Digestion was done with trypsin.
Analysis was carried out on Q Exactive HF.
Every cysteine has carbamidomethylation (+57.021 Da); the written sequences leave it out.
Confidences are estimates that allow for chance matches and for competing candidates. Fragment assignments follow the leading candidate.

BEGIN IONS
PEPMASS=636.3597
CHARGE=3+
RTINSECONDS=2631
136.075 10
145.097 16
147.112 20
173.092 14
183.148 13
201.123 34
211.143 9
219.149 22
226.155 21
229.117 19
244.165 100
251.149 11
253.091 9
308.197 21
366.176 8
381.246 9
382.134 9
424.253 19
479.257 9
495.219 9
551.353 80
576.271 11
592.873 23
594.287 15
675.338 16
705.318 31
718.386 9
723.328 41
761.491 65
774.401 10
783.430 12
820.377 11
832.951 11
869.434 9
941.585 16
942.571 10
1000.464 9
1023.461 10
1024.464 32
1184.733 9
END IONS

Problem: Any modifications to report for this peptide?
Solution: None.

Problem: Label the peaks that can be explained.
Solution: [(147.112, "y1 +K"), (244.165, "y2 +P"), (551.353, "y5 +PPL"), (761.491, "y7 +PL"), (381.246, "y7++"), (1184.733, "y11"), (592.873, "y11++"), (783.430, "y14++ +HDE"), (229.117, "b2 +EV"), (479.257, "b4 +LH"), (594.287, "b5 +D"), (723.328, "b6 +E"), (820.377, "b7 +P"), (226.155, "y2-H2O"), (576.271, "b5-H2O"), (705.318, "b6-H2O"), (1000.464, "b9-H2O"), (718.386, "b13-H2O++"), (201.123, "a2"), (183.148, "internal PL-CO"), (211.143, "internal PL"), (251.149, "internal LH"), (253.091, "internal HD"), (308.197, "internal PLP"), (366.176, "internal LHD"), (382.134, "internal HDE"), (424.253, "internal PPTK"), (495.219, "internal LHDE")]

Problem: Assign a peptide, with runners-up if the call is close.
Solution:
#1 EVLHDEPPTKPLPPLPK: 0.99

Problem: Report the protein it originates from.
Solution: Reticulon-like protein (A0A7M7T9Y5), residues 322 to 338 (shared; other genes: 3).

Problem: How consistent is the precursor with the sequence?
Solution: The theoretical m/z is 636.3594, which gives an error of +0.5 ppm.